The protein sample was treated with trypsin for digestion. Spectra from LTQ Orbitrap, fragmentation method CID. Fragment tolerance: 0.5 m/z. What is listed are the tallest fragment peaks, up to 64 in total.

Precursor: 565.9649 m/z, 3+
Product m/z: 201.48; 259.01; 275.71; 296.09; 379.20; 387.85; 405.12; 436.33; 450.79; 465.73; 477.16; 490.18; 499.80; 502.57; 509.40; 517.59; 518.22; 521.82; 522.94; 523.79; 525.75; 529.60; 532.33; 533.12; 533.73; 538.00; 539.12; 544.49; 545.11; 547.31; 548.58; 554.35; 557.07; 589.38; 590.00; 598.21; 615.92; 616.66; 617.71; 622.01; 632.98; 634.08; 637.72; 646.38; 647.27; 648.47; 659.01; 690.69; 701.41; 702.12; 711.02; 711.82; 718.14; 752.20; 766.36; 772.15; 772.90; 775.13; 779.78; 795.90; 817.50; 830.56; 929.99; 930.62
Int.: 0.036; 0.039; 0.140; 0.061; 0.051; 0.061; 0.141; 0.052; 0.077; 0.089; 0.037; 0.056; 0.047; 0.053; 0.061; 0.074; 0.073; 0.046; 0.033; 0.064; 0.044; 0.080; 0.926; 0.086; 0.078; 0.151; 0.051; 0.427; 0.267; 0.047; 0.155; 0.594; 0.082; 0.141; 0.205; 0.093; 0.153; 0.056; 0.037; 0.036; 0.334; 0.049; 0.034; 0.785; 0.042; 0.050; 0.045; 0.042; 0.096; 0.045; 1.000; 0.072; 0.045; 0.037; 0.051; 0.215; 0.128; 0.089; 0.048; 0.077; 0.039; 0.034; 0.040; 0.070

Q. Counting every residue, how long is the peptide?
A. 14 residues in total.

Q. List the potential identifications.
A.
#1 M[Oxidation]QEIDYKGVNTILR [confident]

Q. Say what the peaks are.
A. b2 = 275.71; b3 = 405.12; y9^2+ = 532.33; y10^2+ = 590.00; y5-H2O or b10^2+ = 598.21; b5-NH3 or y5 = 615.92; b5 = 632.98; b5 iso1 = 634.08; y11^2+ = 646.38; y12^2+ = 711.02; y7 = 772.15; y13^2+ = 775.13

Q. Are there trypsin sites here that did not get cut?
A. The enzyme failed to cut after K7, giving a count of 1.